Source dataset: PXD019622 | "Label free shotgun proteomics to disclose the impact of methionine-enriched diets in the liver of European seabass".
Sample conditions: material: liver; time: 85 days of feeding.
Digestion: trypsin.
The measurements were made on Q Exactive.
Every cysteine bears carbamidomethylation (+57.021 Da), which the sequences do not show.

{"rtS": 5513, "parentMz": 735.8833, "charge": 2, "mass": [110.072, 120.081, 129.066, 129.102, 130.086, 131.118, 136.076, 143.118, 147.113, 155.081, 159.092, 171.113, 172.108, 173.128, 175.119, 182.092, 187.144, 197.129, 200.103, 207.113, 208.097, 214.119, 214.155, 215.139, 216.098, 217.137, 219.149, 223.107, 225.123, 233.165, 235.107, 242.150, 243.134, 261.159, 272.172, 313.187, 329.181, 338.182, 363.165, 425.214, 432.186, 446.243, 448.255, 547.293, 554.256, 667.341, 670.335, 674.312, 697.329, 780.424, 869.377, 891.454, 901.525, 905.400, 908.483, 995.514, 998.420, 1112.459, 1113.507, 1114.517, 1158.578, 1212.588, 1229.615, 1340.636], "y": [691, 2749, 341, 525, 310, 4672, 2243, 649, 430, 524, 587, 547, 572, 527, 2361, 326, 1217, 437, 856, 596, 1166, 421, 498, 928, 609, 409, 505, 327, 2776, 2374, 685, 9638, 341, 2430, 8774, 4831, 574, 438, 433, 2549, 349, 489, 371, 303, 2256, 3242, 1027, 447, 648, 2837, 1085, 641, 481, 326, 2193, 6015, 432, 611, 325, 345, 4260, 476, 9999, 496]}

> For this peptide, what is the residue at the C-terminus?
R, that is, arginine.

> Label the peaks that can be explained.
136.076: imm(Y), 172.108: int(QA-CO), 175.119: y1, 200.103: int(QA), 207.113: int(AY-CO), 214.155: a2, 215.139: int(LE-CO), 216.098: int(SQ), 225.123: b2-NH3, 235.107: int(AY), 242.150: b2, 243.134: int(LE), 313.187: b3, 329.181: int(SQL), 338.182: y2, 363.165: int(QAY), 425.214: y3, 554.256: y4, 667.341: y5, 670.335: y11-H2O 2+, 674.312: b6-NH3, 780.424: y6, 891.454: y7-NH3, 908.483: y7, 995.514: y8, 1158.578: y9, 1212.588: y10-NH3, 1229.615: y10, 1340.636: y11-NH3

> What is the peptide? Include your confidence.
1. IQAYSQLLESYR (prob. 99%)

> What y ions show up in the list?
y1, y2, y3, y4, y5, y6, y7, y8, y9 and y10.

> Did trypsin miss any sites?
Zero missed sites.

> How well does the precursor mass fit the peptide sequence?
+0.4 ppm, based on a calculated m/z of 735.8830.

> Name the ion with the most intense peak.
The peak at m/z 1229.615 belongs to y10, i.e. the last 10 residues (AYSQLLESYR), charge 1+.